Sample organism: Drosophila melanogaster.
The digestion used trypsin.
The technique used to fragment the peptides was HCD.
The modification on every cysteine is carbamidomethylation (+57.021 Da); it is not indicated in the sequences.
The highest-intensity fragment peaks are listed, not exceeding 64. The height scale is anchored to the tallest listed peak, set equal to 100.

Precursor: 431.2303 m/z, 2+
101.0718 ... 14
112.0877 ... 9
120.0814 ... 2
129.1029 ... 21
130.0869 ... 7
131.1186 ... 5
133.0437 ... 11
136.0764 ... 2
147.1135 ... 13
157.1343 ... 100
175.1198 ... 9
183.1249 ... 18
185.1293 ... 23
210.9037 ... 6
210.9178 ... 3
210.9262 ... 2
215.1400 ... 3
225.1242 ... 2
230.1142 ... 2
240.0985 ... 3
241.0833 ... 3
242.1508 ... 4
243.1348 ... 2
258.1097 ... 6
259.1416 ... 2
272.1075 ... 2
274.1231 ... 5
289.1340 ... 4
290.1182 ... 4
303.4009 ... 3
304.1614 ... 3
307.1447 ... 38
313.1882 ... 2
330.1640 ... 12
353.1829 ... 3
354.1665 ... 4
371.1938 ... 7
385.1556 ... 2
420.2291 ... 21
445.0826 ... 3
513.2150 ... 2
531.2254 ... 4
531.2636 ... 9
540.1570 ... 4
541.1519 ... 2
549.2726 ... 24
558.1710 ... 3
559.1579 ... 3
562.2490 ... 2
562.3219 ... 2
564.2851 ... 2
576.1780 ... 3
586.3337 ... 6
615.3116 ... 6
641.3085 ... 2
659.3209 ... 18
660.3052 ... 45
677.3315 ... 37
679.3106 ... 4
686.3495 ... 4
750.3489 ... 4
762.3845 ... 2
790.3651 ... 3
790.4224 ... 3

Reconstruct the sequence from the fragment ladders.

The precursor appears at m/z 431.2303 with charge 2+; its neutral mass is 860.446 Da.

The y ions, taken from the C-terminus, build up from water plus a proton (19.018):
y1 147.1135: +128.0957 = K
y2 307.1447: +160.0312 = C(+57.02)
y3 420.2291: +113.0844 = L/I
y4 549.2726: +129.0435 = E
y5 677.3315: +128.0589 = Q
y6 790.4224: +113.0909 = L/I
MH+ exceeds the last y ion by 71.03, corresponding to A

b-ion series, N-terminus onward, starting at 1.007 (a proton):
b2 185.1293: +184.1220 = perhaps A + L/I (order unknown)
b3 313.1882: +128.0589 = Q

ALQELCK, calculated mass 860.443 Da, is the peptide that was matched. The ladders do not distinguish L from I.

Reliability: 0.99
Interpreted peaks: 157.1343 (a2), 660.3052 (y5-NH3), 307.1447 (y2), 677.3315 (y5), 549.2726 (y4), 185.1293 (b2), 129.1029 (y1-H2O), 420.2291 (y3), 659.3209 (y5-H2O), 101.0718 (imm Q), 147.1135 (y1), 330.1640 (y5-H2O(2+)), 133.0437 (imm C(cam)), 531.2636 (y4-H2O), 371.1938 (int(LQE)), 130.0869 (y1-NH3), 258.1097 (int(QE)), 274.1231 (int(LC)), 242.1508 (int(LQ)), 289.1340 (y2-H2O), 531.2254 (int(QELC)), 290.1182 (y2-NH3), 215.1400 (int(EL-CO)), 353.1829 (int(LQE-H2O)), 240.0985 (int(QE-H2O)), 790.4224 (y6), 313.1882 (b3), 243.1348 (int(EL)), 230.1142 (int(QE-CO)), 225.1242 (int(EL-H2O))